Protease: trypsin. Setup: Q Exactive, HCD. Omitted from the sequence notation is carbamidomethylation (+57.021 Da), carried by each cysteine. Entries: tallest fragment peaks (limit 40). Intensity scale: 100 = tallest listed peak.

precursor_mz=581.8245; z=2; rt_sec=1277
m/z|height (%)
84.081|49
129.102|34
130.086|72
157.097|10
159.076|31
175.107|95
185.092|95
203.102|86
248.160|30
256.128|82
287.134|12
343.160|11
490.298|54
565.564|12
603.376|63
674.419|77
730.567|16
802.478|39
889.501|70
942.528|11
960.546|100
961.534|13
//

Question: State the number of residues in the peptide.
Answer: Residues: 10.

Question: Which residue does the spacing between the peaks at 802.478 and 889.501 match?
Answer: Measured gap 87.023 versus residue mass 87.032: a match to serine (S).

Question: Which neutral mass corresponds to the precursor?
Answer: Mass (neutral) 1161.634 Da, computed as (m/z − 1.00728) × 2.

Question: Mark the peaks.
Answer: imm. K-NH3 = 84.08; y1-H2O = 129.10; y1-NH3 = 130.09; internal-AS = 159.08; a2 = 175.11; b2-H2O = 185.09; b2 = 203.10; y2 = 248.16; b3-H2O = 256.13; internal-ASQ = 287.13; b4-H2O = 343.16; y3 = 490.30; y4 = 603.38; y5 = 674.42; y6 = 802.48; y7 = 889.50; y8-H2O = 942.53; y8 = 960.55

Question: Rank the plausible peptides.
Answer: TTASQALK(gg)TK [99%]

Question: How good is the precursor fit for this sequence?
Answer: Referenced to the computed m/z of 581.8250, the error is -0.8 ppm.